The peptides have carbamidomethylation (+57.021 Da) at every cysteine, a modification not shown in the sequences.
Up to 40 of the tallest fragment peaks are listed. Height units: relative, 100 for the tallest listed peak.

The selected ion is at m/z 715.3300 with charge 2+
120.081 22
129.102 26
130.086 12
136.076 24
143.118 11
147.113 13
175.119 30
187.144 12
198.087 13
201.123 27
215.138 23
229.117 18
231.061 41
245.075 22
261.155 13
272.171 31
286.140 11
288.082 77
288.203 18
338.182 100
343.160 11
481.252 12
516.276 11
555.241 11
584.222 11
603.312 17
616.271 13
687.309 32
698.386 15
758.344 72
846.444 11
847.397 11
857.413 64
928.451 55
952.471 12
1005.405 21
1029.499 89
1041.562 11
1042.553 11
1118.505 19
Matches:
* DDGLTAVAAYDYR (confidence 99%)
Precursor mass error: -4.7 ppm
Bonds covered: 10 of 12
From protein: Plexin-A1 (PLXNA1, Q9UIW2)
Order not shown by the fragments: Y10-D11
Peak identities: Imm-Y 136.076, y1+ 175.119, LT-CO internal 187.144, LT internal 215.138, b2+ 231.061, DGL internal 286.140, b3+ 288.082, y2+ 338.182, b6-H2O+ 555.241, y4+ 616.271, y5+ 687.309, y6+ 758.344, y7+ 857.413, y8+ 928.451, y9+ 1029.499

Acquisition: The sample was obtained from Homo sapiens. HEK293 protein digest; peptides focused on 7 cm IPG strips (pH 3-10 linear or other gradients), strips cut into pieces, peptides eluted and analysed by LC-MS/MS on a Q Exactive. Sample conditions: run type: fraction series; strain: HEK293; material: cells; dose: 250 µg peptide; fraction: 01. Enzymatic digestion was performed using trypsin. The data were collected using HCD fragmentation.